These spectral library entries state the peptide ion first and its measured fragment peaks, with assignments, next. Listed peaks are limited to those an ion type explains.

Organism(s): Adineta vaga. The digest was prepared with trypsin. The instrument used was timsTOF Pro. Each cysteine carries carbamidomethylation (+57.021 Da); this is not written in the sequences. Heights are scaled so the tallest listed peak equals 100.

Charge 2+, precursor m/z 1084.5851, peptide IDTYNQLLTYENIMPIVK
- '312.155','13' <b3-H2O>
- '330.166','13' <b3>
- '607.276','20' <b5>
- '707.343','13' <a6>
- '708.396','17' <y12-H2O^2>
- '717.319','19' <b6-H2O>
- '718.302','16' <b6-NH3>
- '735.331','93' <b6>
- '830.390','49' <b7-H2O>
- '848.409','86' <b7>
- '911.483','27' <y15-NH3^2>
- '933.507','12' <a8>
- '943.485','23' <b8-H2O>
- '943.543','41' <y8>
- '944.475','23' <b8-NH3>
- '961.499','57' <b8>
- '1044.532','23' <b9-H2O>
- '1106.607','69' <y9>
- '1207.596','15' <b10-H2O>
- '1207.658','100' <y10>
- '1320.743','42' <y11>
- '1433.814','20' <y12>
- '1561.870','13' <y13>
- '1675.919','18' <y14>
- '1940.017','15' <y16>
Estimated confidence: high

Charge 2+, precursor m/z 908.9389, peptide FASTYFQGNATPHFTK
- '306.145','4' <b3>
- '371.168','8' <internal-QGNA>
- '382.185','8' <internal-PHF>
- '532.288','5' <y4>
- '552.247','4' <b5-H2O>
- '611.327','6' <y5-H2O>
- '629.341','100' <y5>
- '717.328','10' <b6>
- '730.391','31' <y6>
- '783.418','7' <y7-H2O>
- '801.422','24' <y7>
- '835.401','5' <y15^2>
- '835.903','9' <y15^2 iso1>
- '845.380','17' <b7>
- '915.475','10' <y8>
- '972.490','58' <y9>
- '1082.537','25' <y10-H2O>
- '1100.548','17' <y10>
- '1171.512','5' <b11-NH3>
- '1247.616','16' <y11>
- '1248.612','18' <y11 iso1>
- '1511.729','33' <y13>
Estimated confidence: very high

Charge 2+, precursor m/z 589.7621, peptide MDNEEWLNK
- '261.155','18' <y2>
- '374.239','16' <y3>
- '490.157','15' <b4>
- '543.295','13' <y4-NH3>
- '560.321','51' <y4>
- '619.204','23' <b5>
- '671.349','11' <y5-H2O>
- '689.362','49' <y5>
- '788.258','14' <b6-NH3>
- '801.370','12' <y6-NH3>
- '818.397','27' <y6>
- '918.374','10' <b7>
- '932.452','28' <y7>
- '1030.455','56' <y8-NH3>
- '1047.476','100' <y8>
Estimated confidence: very high

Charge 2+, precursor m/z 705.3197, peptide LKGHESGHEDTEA
- '545.757','2' <b10^2>
- '587.266','3' <b11-H2O^2>
- '651.790','3' <b12-H2O^2>
- '652.350','1' <b6>
- '696.312','7' <prec-H2O^2>
- '701.283','1' <y6>
- '758.298','3' <y7>
- '827.319','1' <y8-H2O>
- '845.333','1' <y8>
- '846.419','2' <b8>
- '975.465','2' <b9>
- '1168.450','3' <y11>
- '1320.578','11' <b12>
- '1409.631','100' <prec>
Estimated confidence: very high

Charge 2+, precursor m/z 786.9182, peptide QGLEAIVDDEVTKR
- '281.164','4' <b3-H2O>
- '282.141','4' <b3-NH3>
- '299.171','18' <b3>
- '410.210','4' <b4-H2O>
- '411.185','16' <b4-NH3>
- '428.216','14' <b4>
- '471.257','6' <a5>
- '472.251','2' <y8-H2O^2>
- '481.246','12' <y8^2>
- '482.227','28' <b5-NH3>
- '499.254','18' <b5>
- '503.329','6' <y4>
- '573.317','2' <y10^2>
- '584.340','5' <a6>
- '594.334','3' <b6-H2O>
- '612.337','17' <b6>
- '632.374','16' <y5>
- '711.404','3' <b7>
- '747.394','18' <y6>
- '777.910','38' <prec-H2O^2>
- '808.428','6' <b8-H2O>
- '844.416','2' <y7-H2O>
- '862.425','44' <y7>
- '923.447','2' <b9-H2O>
- '961.494','87' <y8>
- '1074.583','37' <y9>
- '1145.628','10' <y10>
- '1256.649','6' <y11-H2O>
- '1274.668','13' <y11>
- '1387.741','2' <y12>
- '1444.771','14' <y13>
- '1572.825','100' <prec>
Estimated confidence: very high